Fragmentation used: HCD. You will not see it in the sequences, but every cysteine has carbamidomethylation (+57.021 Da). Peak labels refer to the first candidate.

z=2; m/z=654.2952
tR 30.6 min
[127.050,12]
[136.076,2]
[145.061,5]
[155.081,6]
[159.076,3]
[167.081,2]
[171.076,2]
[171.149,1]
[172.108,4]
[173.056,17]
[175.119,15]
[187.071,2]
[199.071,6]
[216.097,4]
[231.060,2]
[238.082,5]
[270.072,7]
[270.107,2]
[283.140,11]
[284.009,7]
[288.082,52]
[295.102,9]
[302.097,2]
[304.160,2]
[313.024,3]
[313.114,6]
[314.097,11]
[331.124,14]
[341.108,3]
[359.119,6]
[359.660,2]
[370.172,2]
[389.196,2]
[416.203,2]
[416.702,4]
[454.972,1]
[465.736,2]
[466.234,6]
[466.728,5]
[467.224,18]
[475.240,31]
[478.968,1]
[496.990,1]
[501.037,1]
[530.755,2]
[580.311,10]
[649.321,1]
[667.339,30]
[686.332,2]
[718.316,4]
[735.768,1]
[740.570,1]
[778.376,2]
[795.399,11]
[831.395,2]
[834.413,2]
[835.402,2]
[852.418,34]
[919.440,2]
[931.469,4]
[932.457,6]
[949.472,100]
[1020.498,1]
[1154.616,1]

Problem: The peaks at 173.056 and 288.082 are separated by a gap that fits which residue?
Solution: The spacing comes out at 115.026. That corresponds to aspartate (D), residue mass 115.027.

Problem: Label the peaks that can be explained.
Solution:
136.076 Y immonium
145.061 a2
155.081 int. PG
159.076 int. DA-CO
173.056 b2
175.119 y1
187.071 int. DA
216.097 int. QS
231.060 int. DD
270.072 b3-H2O
283.140 int. PGQ
288.082 b3
302.097 int. DDA
304.160 y2
331.124 a4
341.108 b4-H2O
359.119 b4
370.172 int. PGQS
389.196 y6-H2O++
466.234 y8-H2O++
466.728 y8-NH3++
467.224 y3
475.240 y8++
580.311 y4
667.339 y5
778.376 y6-NH3
795.399 y6
834.413 y7-H2O
852.418 y7
931.469 y8-H2O
949.472 y8

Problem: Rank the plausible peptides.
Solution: GDDAPGQSLYER (prob. 99%)

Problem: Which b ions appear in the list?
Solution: b2, b3 and b4.

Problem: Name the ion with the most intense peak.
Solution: Ion: y8. m/z: 949.472. Corresponds to the last 8 residues (PGQSLYER), charge 1+.

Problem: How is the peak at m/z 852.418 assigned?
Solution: It is y7 at m/z 852.418: the last 7 residues (GQSLYER), charge 1+.